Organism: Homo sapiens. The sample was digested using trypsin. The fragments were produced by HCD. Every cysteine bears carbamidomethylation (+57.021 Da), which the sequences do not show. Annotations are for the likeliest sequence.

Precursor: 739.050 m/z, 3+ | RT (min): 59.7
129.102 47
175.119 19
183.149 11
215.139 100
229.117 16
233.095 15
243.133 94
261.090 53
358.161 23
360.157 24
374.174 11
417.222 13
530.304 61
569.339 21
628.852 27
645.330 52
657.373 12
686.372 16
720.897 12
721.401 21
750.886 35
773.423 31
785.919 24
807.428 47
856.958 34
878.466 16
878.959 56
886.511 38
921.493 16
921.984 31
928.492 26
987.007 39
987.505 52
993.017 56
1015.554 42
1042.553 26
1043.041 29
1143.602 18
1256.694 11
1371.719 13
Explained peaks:
* 175.119 = y1
* 215.139 = a2
* 229.117 = internal EV
* 233.095 = internal EM-28
* 243.133 = b2
* 261.090 = internal EM
* 358.161 = internal LEN[Deamidated]
* 360.157 = internal MEV
* 374.174 = b3
* 417.222 = y3
* 530.304 = y4
* 628.852 = y10(2+)
* 645.330 = y5
* 750.886 = y12(2+)
* 773.423 = y6
* 807.428 = y13(2+)
* 856.958 = y14(2+)
* 886.511 = y7
* 987.007 = y16(2+)
* 987.505 = y16(2+)+i
* 1015.554 = y8
* 1143.602 = y9
* 1256.694 = y10
* 1371.719 = y11
Candidate: LEMEVLEN[Deamidated]LQELKDLNQR (0.99)
Chemical formula: C94H159N25O34S
Calculated mass: 2214.1202 Da
Intensity explained: 67%
Taxon: Homo sapiens
Order not fixed by the main ion series: L1-E2, N16-Q17